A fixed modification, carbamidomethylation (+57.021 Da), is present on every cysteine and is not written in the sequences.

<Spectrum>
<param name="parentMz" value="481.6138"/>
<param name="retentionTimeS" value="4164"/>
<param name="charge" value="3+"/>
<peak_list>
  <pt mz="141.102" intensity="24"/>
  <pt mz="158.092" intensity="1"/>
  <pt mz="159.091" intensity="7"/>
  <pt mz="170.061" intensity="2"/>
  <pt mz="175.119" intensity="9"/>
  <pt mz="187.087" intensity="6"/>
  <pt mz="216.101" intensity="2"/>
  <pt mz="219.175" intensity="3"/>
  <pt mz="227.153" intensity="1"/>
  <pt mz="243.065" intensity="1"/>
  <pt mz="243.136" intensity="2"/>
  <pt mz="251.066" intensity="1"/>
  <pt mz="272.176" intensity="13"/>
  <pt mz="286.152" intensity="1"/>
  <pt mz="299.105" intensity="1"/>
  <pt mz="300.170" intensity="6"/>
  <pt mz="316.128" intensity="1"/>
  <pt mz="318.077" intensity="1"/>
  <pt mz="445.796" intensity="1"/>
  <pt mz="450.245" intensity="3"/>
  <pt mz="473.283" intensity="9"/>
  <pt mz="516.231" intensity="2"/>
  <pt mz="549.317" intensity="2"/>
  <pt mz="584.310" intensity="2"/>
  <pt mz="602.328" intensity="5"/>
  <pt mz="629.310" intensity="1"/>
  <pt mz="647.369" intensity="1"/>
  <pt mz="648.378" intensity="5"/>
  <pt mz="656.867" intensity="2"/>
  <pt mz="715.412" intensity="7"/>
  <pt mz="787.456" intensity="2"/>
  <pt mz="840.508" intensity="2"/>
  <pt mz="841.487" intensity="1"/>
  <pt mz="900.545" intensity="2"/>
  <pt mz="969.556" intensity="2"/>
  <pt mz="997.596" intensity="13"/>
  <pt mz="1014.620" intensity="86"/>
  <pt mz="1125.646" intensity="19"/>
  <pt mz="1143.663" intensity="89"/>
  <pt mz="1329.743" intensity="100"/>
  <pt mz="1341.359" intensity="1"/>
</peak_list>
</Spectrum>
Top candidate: LWEPLRVVFQR, probability 99%
Mods: none | Formula: C69H107N19O15 | Error: +0.1 ppm | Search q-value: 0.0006 | Protein's organism: Homo sapiens | Precursor neutral mass: 1441.820 Da
Fragment ions: y_1-NH3 = 158.092 | Imm-W = 159.091 | y_1 = 175.119 | a_2 = 272.176 | y_2-NH3 = 286.152 | b_2 = 300.170 | internal WE = 316.128 | y_3 = 450.245 | y_4 = 549.317 | y_5 = 648.378 | y_10-NH3++ = 656.867 | y_6-NH3 = 787.456 | y_7-NH3 = 900.545 | y_8-NH3 = 997.596 | y_8 = 1014.620 | y_9-H2O = 1125.646 | y_9 = 1143.663 | y_10 = 1329.743

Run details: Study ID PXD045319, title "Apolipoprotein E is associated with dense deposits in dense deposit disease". The sample derives from Homo sapiens. Experimental condition: material: laser-microdissected glomeruli (FFPE kidney biopsy); clinical group: C3 glomerulonephritis. The proteins were cleaved with trypsin.